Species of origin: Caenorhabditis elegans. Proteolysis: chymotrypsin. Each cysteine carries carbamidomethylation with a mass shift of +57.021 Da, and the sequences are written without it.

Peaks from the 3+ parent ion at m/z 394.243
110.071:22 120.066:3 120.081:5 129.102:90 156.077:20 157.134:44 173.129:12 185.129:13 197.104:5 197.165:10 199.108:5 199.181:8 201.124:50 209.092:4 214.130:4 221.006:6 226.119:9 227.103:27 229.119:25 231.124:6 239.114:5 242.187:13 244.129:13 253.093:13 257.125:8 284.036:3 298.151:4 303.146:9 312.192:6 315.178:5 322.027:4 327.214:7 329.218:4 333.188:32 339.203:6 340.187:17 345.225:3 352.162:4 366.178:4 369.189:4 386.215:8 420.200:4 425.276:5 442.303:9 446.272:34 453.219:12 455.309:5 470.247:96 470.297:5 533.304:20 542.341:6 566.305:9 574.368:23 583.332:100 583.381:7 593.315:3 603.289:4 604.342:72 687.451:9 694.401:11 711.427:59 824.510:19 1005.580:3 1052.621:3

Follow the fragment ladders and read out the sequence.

For the precursor at m/z 394.243 in charge state 3+, the neutral mass is 1179.707 Da.

Here is the y series, read from the C-terminus and starting from water plus a proton (19.018):
y1 156.077: +137.059 = H
y2 257.125: +101.048 = T
y4 470.247: +213.122 = tentatively G + R, or N + V, order unknown
y5 583.332: +113.085 = L/I
y6 711.427: +128.095 = K
y7 824.510: +113.083 = L/I
y9 1052.621: +228.111 = tentatively D + L/I, or E + V, or M + P, order unknown
Subtracting the last y ion from MH+: 128.09 = K

The b-ion series, read from the N-terminus, with a start of 1.007 (one proton):
b2 244.129: +243.122 = tentatively D + K, or R + S, order unknown
b4 470.297: +226.168 = tentatively L/I + L/I

Across the two ladders, b 244.129 to the complement of y 1052.621: 115.03 = D
Across the two ladders, b 244.129 to the complement of y 824.510: 113.08 = L/I

Sequence with mass gaps: KDLLKL[213.122 Da]TH. Read L as L or I.

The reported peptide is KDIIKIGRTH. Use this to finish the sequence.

The gap of 213.122 is GR, calculated 213.123.
Calculated mass 1179.709 Da; observed 1179.707 Da.

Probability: 0.99
Ions assigned: Imm-H at 110.071 | y1 at 156.077 | DI-CO internal at 201.124 | GR internal at 214.130 | b2-H2O at 226.119 | b2-NH3 at 227.103 | DI internal at 229.119 | y2-H2O at 239.114 | IK internal at 242.187 | b2 at 244.129 | y2 at 257.125 | GRT internal at 315.178 | IGR internal at 327.214 | a3 at 329.218 | b3-H2O at 339.203 | b3-NH3 at 340.187 | a4 at 442.303 | y4-NH3 at 453.219 | KIGR internal at 455.309 | y4 at 470.247 | b4 at 470.297 | y5-NH3 at 566.305 | y5 at 583.332 | y6-NH3 at 694.401 | y6 at 711.427 | y7 at 824.510 | y9 at 1052.621